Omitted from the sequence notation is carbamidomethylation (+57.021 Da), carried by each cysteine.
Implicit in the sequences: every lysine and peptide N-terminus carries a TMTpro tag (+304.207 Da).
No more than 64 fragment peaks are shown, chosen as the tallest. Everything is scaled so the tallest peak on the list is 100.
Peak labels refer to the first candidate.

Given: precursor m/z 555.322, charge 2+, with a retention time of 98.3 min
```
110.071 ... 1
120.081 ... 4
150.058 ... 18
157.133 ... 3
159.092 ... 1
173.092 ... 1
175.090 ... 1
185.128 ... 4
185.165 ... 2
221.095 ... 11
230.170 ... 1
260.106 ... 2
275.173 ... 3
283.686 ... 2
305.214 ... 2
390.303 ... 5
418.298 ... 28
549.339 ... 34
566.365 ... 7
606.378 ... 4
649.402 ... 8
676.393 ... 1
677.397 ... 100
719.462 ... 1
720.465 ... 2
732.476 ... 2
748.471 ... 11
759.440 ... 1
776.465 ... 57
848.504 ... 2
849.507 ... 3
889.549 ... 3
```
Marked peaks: 150.058: y(1) +M | 221.095: y(2) +A | 418.298: b(1) +I | 549.339: b(2) +M | 677.397: b(3) +Q | 776.465: b(4) +V | 889.549: b(5) +I | 759.440: b(4)-NH3 | 390.303: a(1) | 649.402: a(3) | 748.471: a(4) | 157.133: internal IA-CO | 185.128: internal IA | 260.106: internal MQ | 305.214: tag ion
Top candidate: IMQVIAM - 99%
Calculated mass: 1108.6309 Da
Share of listed intensity explained: 88%
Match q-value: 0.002
Source protein: Phospholipid phosphatase-related protein type 4 (Plppr4, Q7TMB7)
Residues: 578-584
Protein's organism: Rattus norvegicus
Precursor neutral mass: 1108.629 Da

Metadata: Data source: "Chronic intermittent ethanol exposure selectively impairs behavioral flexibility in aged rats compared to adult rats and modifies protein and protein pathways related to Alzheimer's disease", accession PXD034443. Species: Rattus norvegicus. Conditions of this sample: material: hippocampus; time: young adult (8 weeks old at start); tmt mix: ethanol gavage and water gavage rats; fraction: 16. The digesting enzyme was trypsin. MS instrument: Q Exactive HF.